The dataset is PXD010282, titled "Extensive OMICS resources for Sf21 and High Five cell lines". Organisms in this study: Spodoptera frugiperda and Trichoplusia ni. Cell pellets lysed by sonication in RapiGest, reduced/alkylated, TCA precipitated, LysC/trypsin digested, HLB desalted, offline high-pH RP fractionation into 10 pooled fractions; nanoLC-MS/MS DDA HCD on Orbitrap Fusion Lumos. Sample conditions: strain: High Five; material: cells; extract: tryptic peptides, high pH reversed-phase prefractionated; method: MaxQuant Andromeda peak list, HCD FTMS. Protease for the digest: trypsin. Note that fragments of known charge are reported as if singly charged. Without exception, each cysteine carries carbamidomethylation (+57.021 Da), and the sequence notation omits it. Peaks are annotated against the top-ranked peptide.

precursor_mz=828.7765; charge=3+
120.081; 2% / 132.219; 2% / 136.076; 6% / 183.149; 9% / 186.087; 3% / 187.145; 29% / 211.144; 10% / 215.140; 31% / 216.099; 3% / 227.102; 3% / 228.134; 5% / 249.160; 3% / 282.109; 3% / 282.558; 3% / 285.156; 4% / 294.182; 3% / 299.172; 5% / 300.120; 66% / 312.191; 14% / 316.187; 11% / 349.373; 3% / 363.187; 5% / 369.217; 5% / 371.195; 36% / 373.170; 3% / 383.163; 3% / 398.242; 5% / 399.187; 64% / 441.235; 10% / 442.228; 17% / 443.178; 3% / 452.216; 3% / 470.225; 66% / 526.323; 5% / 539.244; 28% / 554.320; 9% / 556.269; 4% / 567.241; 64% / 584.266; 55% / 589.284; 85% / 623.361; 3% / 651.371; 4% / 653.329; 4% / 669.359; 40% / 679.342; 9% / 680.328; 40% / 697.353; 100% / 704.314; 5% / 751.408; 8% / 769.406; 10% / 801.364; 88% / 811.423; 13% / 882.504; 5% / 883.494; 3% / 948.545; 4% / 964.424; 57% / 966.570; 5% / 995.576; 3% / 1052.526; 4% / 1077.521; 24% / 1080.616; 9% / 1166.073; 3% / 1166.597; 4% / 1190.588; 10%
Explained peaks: 363.187 -> y(3) +SEK, 589.284 -> y(5) +PE, 704.314 -> y(6) +D, 801.364 -> y(7) +P, 964.424 -> y(8) +Y, 1077.521 -> y(9) +I, 1190.588 -> y(10) +I, 215.140 -> b(2) +TI, 316.187 -> b(3) +T, 526.323 -> b(5) +PI, 948.545 -> b(9)-H2O, 187.145 -> a(2), 294.182 -> int. ITP-H2O, 312.191 -> int. ITP, 441.235 -> int. PITE, 443.178 -> int. PESE, 554.320 -> int. PITEI, 651.371 -> int. PIPITE, 136.076 -> imm. Y
Peptide call: TITPIPITEISQIIYPDPESEK (confidence 0.90)
PTMs: none
Calculated mass: 2483.3047 Da
Explained intensity: 35%
Bond coverage: 10 of 21
Measured neutral mass: 2483.308 Da
Order not fixed by the main ion series: T1-I2, P4-I5, P6-Q12, P18-E19, S20-K22